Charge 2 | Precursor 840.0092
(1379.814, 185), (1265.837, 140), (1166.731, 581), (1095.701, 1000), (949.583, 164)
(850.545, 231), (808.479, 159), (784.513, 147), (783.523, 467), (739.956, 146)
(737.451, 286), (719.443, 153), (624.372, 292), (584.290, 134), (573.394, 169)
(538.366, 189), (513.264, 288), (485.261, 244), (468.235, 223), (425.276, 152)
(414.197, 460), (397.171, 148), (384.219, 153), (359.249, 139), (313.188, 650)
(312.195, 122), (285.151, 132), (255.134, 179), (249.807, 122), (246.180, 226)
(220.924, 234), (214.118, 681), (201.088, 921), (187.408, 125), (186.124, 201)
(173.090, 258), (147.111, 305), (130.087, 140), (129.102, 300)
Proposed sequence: AEVNVAPSKPITILVK (99%)
Error: +0.6 ppm
Explained intensity: 63%
Bonds covered: 8 of 15
Protein: Valine--tRNA ligase (valS, Q97S45)
Position in protein: 742-757
Neutral mass: 1678.004 Da
Order not fixed by the main ion series: A1-E2, V3-N4, P7-K9, P10-I11, T12-L14
Fragment assignments:
129.102	y1-H2O
130.087	y1-NH3
147.111	y1
173.090	a2
186.124	int VN-CO
201.088	b2
214.118	int VN
246.180	y2
384.219	int VNVA
397.171	b4-NH3
414.197	b4
425.276	int PITI
513.264	b5
573.394	y5
584.290	b6
739.956	y14++
783.523	y7
1095.701	y10
1166.731	y11
1265.837	y12

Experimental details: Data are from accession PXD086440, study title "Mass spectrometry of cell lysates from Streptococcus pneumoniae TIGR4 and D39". Species in the dataset: Streptococcus pneumoniae TIGR4 and Streptococcus pneumoniae D39. Recorded for this sample: strain: D39; genotype: wild type; material: cell lysate; extract: size-exclusion fractions 4-5, >10 kDa, SDS-PAGE band. Proteins were digested with trypsin. Source instrument: Q Exactive HF.